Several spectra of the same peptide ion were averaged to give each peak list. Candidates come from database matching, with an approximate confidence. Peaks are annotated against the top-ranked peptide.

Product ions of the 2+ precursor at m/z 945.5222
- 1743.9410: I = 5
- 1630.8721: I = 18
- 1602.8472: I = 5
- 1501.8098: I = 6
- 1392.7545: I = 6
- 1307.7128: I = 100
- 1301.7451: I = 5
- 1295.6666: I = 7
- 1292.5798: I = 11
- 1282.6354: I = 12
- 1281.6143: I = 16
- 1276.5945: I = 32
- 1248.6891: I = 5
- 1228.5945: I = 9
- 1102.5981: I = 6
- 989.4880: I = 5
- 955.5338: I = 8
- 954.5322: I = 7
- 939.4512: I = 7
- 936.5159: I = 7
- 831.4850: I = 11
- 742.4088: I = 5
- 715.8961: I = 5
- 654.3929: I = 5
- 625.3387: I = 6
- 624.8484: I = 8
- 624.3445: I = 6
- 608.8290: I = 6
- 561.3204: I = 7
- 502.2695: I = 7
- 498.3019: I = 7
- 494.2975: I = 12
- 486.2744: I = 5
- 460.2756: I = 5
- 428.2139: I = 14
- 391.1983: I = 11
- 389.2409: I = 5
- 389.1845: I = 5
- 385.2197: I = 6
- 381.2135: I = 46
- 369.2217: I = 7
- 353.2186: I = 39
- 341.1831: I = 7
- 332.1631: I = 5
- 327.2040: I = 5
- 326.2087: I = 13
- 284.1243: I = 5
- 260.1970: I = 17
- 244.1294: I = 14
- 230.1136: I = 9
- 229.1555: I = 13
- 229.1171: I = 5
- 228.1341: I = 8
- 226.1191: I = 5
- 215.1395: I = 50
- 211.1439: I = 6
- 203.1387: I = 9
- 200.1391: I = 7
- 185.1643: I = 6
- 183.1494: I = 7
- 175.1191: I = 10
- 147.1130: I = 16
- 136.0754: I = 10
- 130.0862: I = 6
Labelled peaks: b14 (1630.87), y2 (260.20), y1 (147.11), y14^2 (831.49), imm(Y) (136.08), b8+i (955.53), y5 (561.32), b4 (498.30), b8 (954.53), y11 (1295.67), y8 (936.52), b3 (385.22), b10^2 (608.83), y1-NH3 (130.09), y12 (1392.75), b13 (1501.81), b15 (1743.94), y3 (389.24), b12^2 (715.90), a14 (1602.85), b13-H2O^2 (742.41), y4 (460.28), b2 (229.12)
Possible peptides:
1. IDRLPPYVFN[Deamidated]ITAELK	99%
Molecular formula: C89H140N20O25
Calculated monoisotopic mass: 1889.0299 Da
Share of listed intensity explained: 24%
Residues whose order the peaks leave open: I1-D2, P6-V8, F9-N10

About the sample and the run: The biological source of the sample is Escherichia coli. Peptides were fragmented with HCD.